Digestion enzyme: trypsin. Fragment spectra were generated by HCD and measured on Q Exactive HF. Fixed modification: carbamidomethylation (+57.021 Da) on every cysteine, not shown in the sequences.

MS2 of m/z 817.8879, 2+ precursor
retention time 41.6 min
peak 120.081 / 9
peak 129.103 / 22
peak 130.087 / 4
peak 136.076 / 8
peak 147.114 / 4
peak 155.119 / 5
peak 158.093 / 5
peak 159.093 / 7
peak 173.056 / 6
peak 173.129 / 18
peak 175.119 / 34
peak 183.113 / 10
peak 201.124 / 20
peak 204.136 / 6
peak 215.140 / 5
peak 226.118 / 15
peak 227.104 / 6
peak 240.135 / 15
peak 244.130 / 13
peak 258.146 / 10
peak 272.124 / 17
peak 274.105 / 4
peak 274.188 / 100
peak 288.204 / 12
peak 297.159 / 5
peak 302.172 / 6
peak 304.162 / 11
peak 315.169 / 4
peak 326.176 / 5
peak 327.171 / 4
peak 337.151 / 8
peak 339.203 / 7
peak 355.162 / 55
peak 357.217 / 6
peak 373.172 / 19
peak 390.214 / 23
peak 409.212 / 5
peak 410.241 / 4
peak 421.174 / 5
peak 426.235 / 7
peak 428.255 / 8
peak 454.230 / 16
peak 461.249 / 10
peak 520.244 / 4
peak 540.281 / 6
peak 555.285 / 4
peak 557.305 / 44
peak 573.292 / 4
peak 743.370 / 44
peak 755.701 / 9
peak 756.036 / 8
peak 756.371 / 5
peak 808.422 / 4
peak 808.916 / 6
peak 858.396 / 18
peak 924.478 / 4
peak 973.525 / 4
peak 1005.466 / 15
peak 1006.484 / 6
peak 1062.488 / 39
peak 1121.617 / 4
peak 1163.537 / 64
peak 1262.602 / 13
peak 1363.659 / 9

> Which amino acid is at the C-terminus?
That is arginine (R).

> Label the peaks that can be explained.
- y1+, 175.119
- y2+, 274.188
- y5+, 557.305
- y7+, 743.370
- y8+, 858.396
- y9+, 1005.466
- y10+, 1062.488
- y11+, 1163.537
- y12+, 1262.602
- y13+, 1363.659
- b2+, 173.056
- b3+, 272.124
- b4+, 373.172
- b6+, 573.292
- y1-NH3+, 158.093
- y5-NH3+, 540.281
- b4-H2O+, 355.162
- b5-H2O+, 454.230
- a3+, 244.130
- int. VT-CO, 173.129
- int. VT-H2O, 183.113
- int. VT, 201.124
- int. EP, 227.104
- int. GVT-H2O, 240.135
- int. GVT, 258.146
- int. TVT, 302.172
- int. GVTV, 357.217
- int. TGFD, 421.174
- imm. F, 120.081

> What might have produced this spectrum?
{"DGVTVTGFDGEPADVR": "99%"}

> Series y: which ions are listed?
y1, y2, y5, y7, y8, y9, y10, y11, y12 and y13.